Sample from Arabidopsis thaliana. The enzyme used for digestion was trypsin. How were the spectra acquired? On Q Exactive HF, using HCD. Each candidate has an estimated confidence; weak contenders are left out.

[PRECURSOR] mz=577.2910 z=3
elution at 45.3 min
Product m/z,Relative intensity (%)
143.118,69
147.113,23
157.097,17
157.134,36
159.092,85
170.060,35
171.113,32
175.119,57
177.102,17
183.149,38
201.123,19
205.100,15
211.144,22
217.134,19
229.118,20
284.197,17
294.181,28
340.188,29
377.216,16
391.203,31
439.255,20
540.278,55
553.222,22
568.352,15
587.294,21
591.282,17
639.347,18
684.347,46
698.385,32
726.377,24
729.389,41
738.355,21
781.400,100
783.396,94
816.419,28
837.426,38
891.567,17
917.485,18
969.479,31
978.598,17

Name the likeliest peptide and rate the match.
AVLDTNFWGSVYTTR (0.99)

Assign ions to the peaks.
143.12 -> a2; 159.09 -> Imm-W; 171.11 -> b2; 175.12 -> y1; 284.20 -> b3; 377.22 -> y3; 540.28 -> y4; 639.35 -> y5; 726.38 -> y6; 783.40 -> y7; 969.48 -> y8

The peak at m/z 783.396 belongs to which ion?
At m/z 783.396: y7, corresponding to the last 7 residues (GSVYTTR), charge 1+.

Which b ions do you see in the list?
b2 and b3.

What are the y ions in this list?
y1, y3, y4, y5, y6, y7 and y8.

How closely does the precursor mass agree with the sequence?
Expected m/z 577.2897; deviation +2.3 ppm.